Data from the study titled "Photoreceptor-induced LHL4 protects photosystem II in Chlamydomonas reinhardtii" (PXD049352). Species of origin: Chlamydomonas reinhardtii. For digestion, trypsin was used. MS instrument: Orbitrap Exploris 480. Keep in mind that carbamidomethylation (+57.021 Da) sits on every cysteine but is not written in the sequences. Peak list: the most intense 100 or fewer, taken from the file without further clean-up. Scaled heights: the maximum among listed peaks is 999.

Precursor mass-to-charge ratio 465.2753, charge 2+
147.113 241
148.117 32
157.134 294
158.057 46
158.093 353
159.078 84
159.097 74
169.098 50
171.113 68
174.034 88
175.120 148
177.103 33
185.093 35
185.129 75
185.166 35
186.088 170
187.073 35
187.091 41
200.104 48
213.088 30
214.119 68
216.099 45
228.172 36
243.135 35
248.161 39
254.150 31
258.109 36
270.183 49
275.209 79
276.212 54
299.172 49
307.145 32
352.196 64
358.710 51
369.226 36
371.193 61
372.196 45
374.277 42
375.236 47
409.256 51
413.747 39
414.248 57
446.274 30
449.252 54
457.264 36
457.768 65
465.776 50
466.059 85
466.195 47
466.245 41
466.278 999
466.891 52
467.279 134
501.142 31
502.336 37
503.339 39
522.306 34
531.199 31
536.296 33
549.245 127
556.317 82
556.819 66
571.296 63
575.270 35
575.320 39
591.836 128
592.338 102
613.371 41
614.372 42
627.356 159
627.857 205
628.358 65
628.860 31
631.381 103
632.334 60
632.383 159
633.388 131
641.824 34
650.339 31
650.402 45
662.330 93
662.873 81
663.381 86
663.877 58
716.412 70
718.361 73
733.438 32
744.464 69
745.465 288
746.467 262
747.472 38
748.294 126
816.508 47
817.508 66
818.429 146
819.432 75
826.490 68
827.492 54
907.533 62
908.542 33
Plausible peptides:
- NALEQVKK (0.99)
Elemental formula: C40H72N12O13; Calculated monoisotopic mass: 928.5342 Da; Bond coverage: 6 of 7; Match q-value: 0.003; Source protein: Cytochrome b559 subunit alpha (psbE, P48268); Organism: Chlamydomonas reinhardtii
Ion assignments: y1 at 147.11 | y1+i at 148.12 | a2 at 158.09 | a2+i at 159.10 | b2 at 186.09 | b2+i at 187.09 | y2 at 275.21 | b3 at 299.17 | y3 at 374.28 | y4 at 502.34 | y5-H2O at 613.37 | y5 at 631.38 | y6 at 744.46